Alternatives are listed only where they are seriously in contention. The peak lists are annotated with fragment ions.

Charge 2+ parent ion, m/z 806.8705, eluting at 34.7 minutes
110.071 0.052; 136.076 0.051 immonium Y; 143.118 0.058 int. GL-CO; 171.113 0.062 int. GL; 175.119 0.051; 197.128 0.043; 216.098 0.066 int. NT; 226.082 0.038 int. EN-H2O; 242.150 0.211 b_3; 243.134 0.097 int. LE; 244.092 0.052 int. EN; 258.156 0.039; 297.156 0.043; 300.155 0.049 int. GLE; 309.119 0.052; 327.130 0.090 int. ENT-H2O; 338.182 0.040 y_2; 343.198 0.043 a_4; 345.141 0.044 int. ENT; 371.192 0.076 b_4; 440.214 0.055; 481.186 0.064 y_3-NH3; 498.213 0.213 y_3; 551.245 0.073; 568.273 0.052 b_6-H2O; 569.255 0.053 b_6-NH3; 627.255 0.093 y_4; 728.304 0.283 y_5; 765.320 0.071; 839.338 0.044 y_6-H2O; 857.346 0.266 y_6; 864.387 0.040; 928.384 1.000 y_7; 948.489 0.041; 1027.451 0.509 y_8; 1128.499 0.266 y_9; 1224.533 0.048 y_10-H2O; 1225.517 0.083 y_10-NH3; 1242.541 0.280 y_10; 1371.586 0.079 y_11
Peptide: AGLENTVAETEC(+57.02)RY 0.99
Error: +4.1 ppm
Explained intensity: 88%
Cleavages seen: 10 of 13
Source protein: Keratin, type I cytoskeletal 13 (KRT13, P13646)
Observed mass: 1611.726 Da
Order not shown by the fragments: A1-L3, R13-Y14

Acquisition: The sample was sourced from Homo sapiens. The sample: clinical group: histologically normal; time: adult; material: esophagus; extract: basic reversed-phase peptide fractionation; method: basic reversed-phase fractionation, LTQ Orbitrap Velos; fraction: 09. How were the ions fragmented? By HCD.